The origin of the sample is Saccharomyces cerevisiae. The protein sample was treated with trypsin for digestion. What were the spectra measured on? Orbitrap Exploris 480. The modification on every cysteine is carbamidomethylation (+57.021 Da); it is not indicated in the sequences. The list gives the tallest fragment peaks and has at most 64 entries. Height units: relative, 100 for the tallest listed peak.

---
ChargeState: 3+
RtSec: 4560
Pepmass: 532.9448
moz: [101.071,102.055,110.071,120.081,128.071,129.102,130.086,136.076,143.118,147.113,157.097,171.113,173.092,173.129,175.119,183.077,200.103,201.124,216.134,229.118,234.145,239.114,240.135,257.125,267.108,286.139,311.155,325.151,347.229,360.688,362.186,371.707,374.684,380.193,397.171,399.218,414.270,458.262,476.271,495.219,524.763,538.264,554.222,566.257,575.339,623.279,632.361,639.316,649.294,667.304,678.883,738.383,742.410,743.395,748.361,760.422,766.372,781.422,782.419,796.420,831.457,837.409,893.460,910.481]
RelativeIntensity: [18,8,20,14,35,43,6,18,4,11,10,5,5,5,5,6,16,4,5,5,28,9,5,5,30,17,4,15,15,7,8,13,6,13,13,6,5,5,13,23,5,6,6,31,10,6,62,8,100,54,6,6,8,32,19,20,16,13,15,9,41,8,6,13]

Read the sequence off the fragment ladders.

For the precursor at m/z 532.9448 in charge state 3+, the neutral mass is 1595.813 Da.

Series: y; read from: C-terminus; start: water plus a proton (19.018):
y1 147.113: +128.095 = K
y2 234.145: +87.032 = S
y3 347.229: +113.084 = L/I
y4 476.271: +129.042 = E
y5 575.339: +99.068 = V
y6 632.361: +57.022 = G
y7 760.422: +128.061 = Q
y8 831.457: +71.035 = A
Subtract the last y ion from the whole peptide (MH+): 765.36 = an unresolved gap

Take a proton (1.007) as the start and read the b series from the N-terminus:
b2 267.108: +266.101 = a mass that would fit E + H
b3 380.193: +113.085 = L/I
b4 495.219: +115.026 = D
b5 566.257: +71.038 = A
b6 667.304: +101.047 = T
b7 766.372: +99.068 = V
b8 837.409: +71.037 = A

Result: <gap 266.101>LDATVAQGVELSK, incomplete where a mass is shown. Read L as L or I.

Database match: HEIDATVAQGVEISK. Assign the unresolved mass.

266.101 = HE (calculated 266.102)
Its calculated mass is 1595.816 Da, and the precursor gives 1595.813.

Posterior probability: 99%
Peak identities: 101.071 -> immonium Q; 102.055 -> immonium E; 110.071 -> immonium H; 129.102 -> y1-H2O; 130.086 -> y1-NH3; 143.118 -> internal-VA-CO; 147.113 -> y1; 157.097 -> internal-GV; 171.113 -> internal-VA; 173.092 -> internal-AT; 173.129 -> internal-TV-CO; 200.103 -> internal-AQ; 201.124 -> internal-TV; 216.134 -> y2-H2O; 229.118 -> internal-ID; 234.145 -> y2; 239.114 -> a2; 257.125 -> internal-AQG; 267.108 -> b2; 286.139 -> internal-GVE; 325.151 -> b6-H2O++; 347.229 -> y3; 362.186 -> b3-H2O; 371.707 -> y7-H2O++; 374.684 -> b7-H2O++; 380.193 -> b3; 458.262 -> y4-H2O; 476.271 -> y4; 495.219 -> b4; 538.264 -> a5; 566.257 -> b5; 575.339 -> y5; 632.361 -> y6; 649.294 -> b6-H2O; 667.304 -> b6; 738.383 -> a7; 742.410 -> y7-H2O; 743.395 -> y7-NH3; 748.361 -> b7-H2O; 760.422 -> y7; 766.372 -> b7; 831.457 -> y8; 837.409 -> b8